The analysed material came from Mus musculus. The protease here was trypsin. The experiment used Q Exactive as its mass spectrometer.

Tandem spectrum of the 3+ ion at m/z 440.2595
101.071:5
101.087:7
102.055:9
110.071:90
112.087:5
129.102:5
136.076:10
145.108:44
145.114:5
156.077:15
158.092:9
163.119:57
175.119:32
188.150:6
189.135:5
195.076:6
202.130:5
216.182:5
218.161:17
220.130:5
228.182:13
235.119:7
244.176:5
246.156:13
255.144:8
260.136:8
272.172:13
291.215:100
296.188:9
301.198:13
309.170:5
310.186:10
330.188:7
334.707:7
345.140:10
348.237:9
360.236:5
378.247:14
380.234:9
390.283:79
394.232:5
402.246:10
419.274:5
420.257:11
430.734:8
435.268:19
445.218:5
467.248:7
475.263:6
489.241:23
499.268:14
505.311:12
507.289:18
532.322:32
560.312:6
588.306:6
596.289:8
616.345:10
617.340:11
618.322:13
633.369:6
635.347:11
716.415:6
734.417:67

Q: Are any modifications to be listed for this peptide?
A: Yes. The peptide carries the following: an iTRAQ 4-plex tag on the N-terminus, an iTRAQ 4-plex tag on K3 and an iTRAQ 4-plex tag on K9.

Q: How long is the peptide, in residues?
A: The peptide has 9 residues.

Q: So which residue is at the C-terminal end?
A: Lysine, written K.

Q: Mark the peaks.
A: 291.215 y1+ | 145.108 cleaved tag | 532.322 y4+ | 435.268 y3+ | 378.247 y2+ | 310.186 b3++ | 260.136 b1+ | 716.415 b4+ | 394.232 b5++ | 360.236 y2-H2O+

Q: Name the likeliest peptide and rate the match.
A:
1) [iTRAQ4plex]-DSK[iTRAQ4plex]PAPGSK[iTRAQ4plex] | 0.99

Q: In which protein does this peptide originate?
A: Succinyl-CoA:3-ketoacid coenzyme A transferase 2A, mitochondrial (Oxct2a, Q9JJN4), residues 286 to 294 (not unique: other genes encoding it, 1).

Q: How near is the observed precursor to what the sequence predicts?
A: Error in ppm: -3.9 (calculated m/z 440.2612).